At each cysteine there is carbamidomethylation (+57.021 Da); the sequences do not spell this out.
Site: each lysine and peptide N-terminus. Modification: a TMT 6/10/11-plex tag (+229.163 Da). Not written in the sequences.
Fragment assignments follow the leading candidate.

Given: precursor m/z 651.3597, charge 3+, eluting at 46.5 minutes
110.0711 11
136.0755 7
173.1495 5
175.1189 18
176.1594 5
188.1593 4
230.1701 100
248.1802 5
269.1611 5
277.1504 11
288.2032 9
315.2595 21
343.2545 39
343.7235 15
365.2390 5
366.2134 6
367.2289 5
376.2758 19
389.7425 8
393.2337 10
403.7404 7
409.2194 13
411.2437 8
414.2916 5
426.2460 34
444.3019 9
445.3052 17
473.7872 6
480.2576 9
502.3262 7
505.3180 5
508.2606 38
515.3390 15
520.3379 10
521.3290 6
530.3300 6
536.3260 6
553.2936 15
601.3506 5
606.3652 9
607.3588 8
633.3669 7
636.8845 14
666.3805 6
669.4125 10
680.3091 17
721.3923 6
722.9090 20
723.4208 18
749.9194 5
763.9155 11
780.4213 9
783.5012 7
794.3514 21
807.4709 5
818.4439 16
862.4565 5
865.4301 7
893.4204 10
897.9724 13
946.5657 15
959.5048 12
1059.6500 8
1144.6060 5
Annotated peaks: 136.08 -> Imm-Y | 175.12 -> y1 | 230.17 -> cleaved tag | 365.24 -> a1 | 393.23 -> b1 | 409.22 -> y4-NH3 | 426.25 -> y4 | 473.79 -> y6²⁺ | 508.26 -> b2 | 530.33 -> y7²⁺ | 636.88 -> y9²⁺ | 680.31 -> b4 | 722.91 -> y11²⁺ | 763.92 -> b9²⁺ | 780.42 -> y12²⁺ | 783.50 -> y5 | 794.35 -> b5 | 865.43 -> a6 | 893.42 -> b6 | 946.57 -> y6 | 1059.65 -> y7
Suggested sequence: YN[Deamidated]GDNVIYKPPGR (0.99)
Molecular formula: C83[13C]8H140N20[15N]2O25 | Source protein: Endoplasmic reticulum resident protein 44 (Erp44, Q9D1Q6) | Observed mass: 1951.057 Da | Residues whose order the peaks leave open: G3-D4, P10-G12

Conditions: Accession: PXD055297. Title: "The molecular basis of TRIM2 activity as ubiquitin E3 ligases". The study covers Homo sapiens and Mus musculus. The sample: method: TMT isobaric labelling, high pH reversed-phase fractionation, nanoLC-MS/MS DDA; fraction: fraction 11. The proteins had been digested by trypsin. Fragmentation: HCD.